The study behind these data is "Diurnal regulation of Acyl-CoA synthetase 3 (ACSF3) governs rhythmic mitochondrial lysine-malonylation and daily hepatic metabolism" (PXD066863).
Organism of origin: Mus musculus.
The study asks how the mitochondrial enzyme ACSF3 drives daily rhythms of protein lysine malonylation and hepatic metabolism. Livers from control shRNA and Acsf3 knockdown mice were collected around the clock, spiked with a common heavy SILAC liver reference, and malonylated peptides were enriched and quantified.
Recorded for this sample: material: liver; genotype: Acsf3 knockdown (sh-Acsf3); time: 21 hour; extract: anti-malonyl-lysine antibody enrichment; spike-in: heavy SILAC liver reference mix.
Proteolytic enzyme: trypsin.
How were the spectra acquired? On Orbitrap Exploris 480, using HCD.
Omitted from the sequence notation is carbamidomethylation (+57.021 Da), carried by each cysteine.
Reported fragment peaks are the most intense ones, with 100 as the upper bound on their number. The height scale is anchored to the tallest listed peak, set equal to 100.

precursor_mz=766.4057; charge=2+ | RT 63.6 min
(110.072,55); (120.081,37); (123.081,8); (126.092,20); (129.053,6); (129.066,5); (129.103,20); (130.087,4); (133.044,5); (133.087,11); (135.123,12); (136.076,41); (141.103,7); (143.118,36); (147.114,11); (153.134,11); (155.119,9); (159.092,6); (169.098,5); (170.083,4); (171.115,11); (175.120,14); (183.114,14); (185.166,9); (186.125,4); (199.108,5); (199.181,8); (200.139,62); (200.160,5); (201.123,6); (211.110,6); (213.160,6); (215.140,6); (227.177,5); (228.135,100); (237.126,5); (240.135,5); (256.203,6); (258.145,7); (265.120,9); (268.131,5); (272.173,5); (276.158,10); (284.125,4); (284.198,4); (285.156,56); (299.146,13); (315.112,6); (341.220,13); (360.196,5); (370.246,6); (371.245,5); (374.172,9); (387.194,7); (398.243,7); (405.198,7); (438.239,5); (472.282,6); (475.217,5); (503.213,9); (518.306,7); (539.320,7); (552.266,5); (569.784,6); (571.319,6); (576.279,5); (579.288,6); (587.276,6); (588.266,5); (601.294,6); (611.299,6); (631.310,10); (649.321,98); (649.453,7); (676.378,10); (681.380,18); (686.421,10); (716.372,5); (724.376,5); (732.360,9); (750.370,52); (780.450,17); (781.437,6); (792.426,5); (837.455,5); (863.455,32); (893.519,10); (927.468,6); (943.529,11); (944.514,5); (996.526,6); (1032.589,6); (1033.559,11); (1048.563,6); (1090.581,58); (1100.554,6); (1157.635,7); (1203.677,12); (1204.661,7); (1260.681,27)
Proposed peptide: NLGIGK(mal)ITPFEEK [0.99]
Modified residues: malonylation on K6 | Precursor mass error: +2.5 ppm | Backbone bonds with an ion: 10 of 12 | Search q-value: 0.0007 | From protein: Malate dehydrogenase, mitochondrial (Mdh2, P08249) | Organism: Mus musculus
Ion assignments:
b2: 228.135
y5: 649.321
a2: 200.139
b3: 285.156
y6: 750.370
immonium F: 120.081
y7: 863.455
y1-H2O: 129.103
int(LGIG): 341.220
y1: 147.114
y5-H2O: 631.310
y2: 276.158
int(PFE): 374.172
int(PFEE): 503.213
y6-H2O: 732.360
y3: 405.198
b4: 398.243
y2-H2O: 258.145
y3-H2O: 387.194
a4: 370.246
b2-NH3: 211.110
b5-NH3: 438.239
b3-NH3: 268.131
y4: 552.266
int(TPFE): 475.217
int(LGI): 284.198
y1-NH3: 130.087